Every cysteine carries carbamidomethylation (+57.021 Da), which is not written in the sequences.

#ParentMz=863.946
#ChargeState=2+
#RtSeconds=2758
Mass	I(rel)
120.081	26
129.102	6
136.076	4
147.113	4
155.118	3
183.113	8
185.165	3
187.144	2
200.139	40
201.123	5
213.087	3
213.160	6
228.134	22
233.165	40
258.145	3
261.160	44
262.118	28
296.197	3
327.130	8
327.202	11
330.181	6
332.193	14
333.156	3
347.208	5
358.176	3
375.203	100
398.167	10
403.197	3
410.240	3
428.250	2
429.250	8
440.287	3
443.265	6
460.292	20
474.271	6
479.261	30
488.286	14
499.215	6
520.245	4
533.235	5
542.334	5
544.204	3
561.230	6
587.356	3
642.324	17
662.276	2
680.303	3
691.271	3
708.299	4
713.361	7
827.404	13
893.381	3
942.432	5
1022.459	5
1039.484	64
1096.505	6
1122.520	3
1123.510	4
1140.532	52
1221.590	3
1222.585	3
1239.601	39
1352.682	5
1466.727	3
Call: LFNIVTPDNAYFGQK
Confidence: 0.99
Protein: Pantothenate synthetase (panC, C7GCJ0)
Taxon: Roseburia intestinalis
Observed mass: 1725.877 Da
Residues the ladder does not order: L1-F2, G13-Q14
Labelled peaks:
y1 +K	147.11
y3 +GQ	332.19
y4 +F	479.26
y5 +Y	642.32
y6 +A	713.36
y7 +N	827.40
y8 +D	942.43
y9 +P	1039.48
y9++	520.25
y10 +T	1140.53
y11 +V	1239.60
y12 +I	1352.68
y13 +N	1466.73
b2 +LF	261.16
b3 +N	375.20
b4 +I	488.29
b5 +V	587.36
y1-H2O	129.10
y2-NH3	258.15
y9-NH3	1022.46
y10-H2O	1122.52
y10-NH3	1123.51
y11-H2O	1221.59
b3-NH3	358.18
a2	233.17
a3	347.21
a4	460.29
VT-H2O internal	183.11
IV-CO internal	185.17
NI-CO internal	200.14
VT internal	201.12
PD internal	213.09
IV internal	213.16
NI internal	228.13
FN internal	262.12
PDN internal	327.13
NIV internal	327.20
FGQ internal	333.16
PDNA internal	398.17
NIVT internal	428.25
FNIV internal	474.27
PDNAY internal	561.23
PDNAYF internal	708.30
immonium F	120.08
immonium Y	136.08
y11-H2O iso1	1222.59

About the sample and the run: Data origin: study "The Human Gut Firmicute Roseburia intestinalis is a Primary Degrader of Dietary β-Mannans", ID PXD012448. The specimen is from Roseburia intestinalis L1-82. Recorded for this sample: strain: L1-82; genome: PRJNA30005; medium: YCFA with 0.5% acetylated galactoglucomannan; time: mid-exponential phase. Protein cleavage by trypsin. Spectra were recorded on Q Exactive using HCD fragmentation.